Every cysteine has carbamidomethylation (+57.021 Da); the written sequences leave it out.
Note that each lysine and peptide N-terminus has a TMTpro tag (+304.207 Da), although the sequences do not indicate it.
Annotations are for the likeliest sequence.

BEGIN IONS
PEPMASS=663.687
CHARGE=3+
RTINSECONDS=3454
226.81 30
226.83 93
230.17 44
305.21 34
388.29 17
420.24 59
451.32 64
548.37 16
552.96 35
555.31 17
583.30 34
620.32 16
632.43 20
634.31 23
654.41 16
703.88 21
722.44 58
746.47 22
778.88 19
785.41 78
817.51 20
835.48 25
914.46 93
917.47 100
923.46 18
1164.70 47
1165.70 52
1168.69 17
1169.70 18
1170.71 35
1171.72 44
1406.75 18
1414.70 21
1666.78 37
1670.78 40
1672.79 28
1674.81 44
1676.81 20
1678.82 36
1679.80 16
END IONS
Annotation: y1 +K (451.32), y4 +PSS (722.44), y10 (1406.75), y10^2 (703.88), y11^2 +Y (785.41), b1 +D (420.24), b2 +Y (583.30), b5 +PGW (923.46), b8^2 +MGR (634.31), a2 (555.31), tag ion (305.21)
Call: DYPGWMGRPSSK 90%
Mods: only the fixed ones | Monoisotopic mass: 1988.0435 Da | Share of listed intensity explained: 29% | Bond coverage: 5 of 11 | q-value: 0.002 | Taxon: Bdellovibrio bacteriovorus | Stretches of unproven order: P3-W5, M6-R8, P9-S11

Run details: The sample originates from Bdellovibrio bacteriovorus HD100. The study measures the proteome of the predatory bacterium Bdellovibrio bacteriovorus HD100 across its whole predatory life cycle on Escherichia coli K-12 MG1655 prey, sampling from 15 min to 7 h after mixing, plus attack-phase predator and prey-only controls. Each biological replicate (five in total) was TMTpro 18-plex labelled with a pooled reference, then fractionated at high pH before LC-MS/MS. Sample conditions: strain: HD100 and K-12 MG1655; material: cell pellet; genotype: wild type; medium: Ca/HEPES buffer. Digestion: trypsin. Spectrometer: Orbitrap Fusion Lumos.